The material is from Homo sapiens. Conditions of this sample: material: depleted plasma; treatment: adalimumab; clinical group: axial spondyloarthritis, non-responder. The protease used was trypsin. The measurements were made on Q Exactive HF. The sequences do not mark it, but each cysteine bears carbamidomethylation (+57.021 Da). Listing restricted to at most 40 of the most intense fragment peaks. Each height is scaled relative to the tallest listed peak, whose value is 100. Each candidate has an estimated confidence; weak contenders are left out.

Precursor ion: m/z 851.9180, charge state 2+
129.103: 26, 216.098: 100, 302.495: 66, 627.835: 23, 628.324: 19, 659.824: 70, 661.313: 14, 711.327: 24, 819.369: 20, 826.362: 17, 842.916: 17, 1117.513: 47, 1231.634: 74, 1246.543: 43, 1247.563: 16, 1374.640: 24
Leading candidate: TNIKEYKDSFSNEK
P(correct): 90%
Monoisotopic mass: 1701.8210 Da; Precursor mass error: +0.3 ppm; Explained intensity: 50%; Protein match: Attractin (ATRN, O75882); Neutral mass: 1701.821 Da; Residues the ladder does not order: T1-N2, Y6-K7, S9-K14
Annotation: y6 (711.327); y7 (826.362); y9 (1117.513); y10 (1246.543); y11 (1374.640); b2 (216.098); y1-H2O (129.103); prec-H2O++ (842.916)